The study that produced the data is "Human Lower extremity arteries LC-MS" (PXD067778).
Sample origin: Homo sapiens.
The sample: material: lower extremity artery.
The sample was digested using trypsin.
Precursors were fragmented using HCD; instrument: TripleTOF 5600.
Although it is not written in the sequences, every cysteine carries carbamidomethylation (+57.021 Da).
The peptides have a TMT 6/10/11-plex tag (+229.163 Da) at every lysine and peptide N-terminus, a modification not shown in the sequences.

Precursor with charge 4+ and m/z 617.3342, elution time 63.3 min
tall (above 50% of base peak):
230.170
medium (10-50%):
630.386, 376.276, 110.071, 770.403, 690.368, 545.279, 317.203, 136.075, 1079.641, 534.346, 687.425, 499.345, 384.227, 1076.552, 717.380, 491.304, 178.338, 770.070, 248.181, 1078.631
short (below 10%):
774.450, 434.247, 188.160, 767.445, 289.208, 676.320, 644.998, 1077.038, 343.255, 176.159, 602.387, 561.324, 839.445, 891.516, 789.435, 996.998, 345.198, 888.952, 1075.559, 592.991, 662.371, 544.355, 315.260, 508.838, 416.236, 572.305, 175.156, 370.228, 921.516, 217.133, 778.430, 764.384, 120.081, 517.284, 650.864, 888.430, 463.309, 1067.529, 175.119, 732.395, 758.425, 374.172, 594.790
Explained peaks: y1 = 376.276, y2 = 463.309, y3 = 534.346, y8++ = 650.864, y8+++ = 434.247, y11++ = 839.445, y12+++ = 592.991, y15++ = 1075.559, y15+++ = 717.380, b1 = 317.203, b3 = 561.324, b4 = 690.368, b5 = 789.435, a1 = 289.208, a4 = 662.371, int. PFE = 374.172, imm. F = 120.081, imm. Y = 136.075, whole tag = 230.170
ID: SPFEVYVDKSQGDASK plus a sodium ion in place of a proton (+21.982 Da), site not determined (good)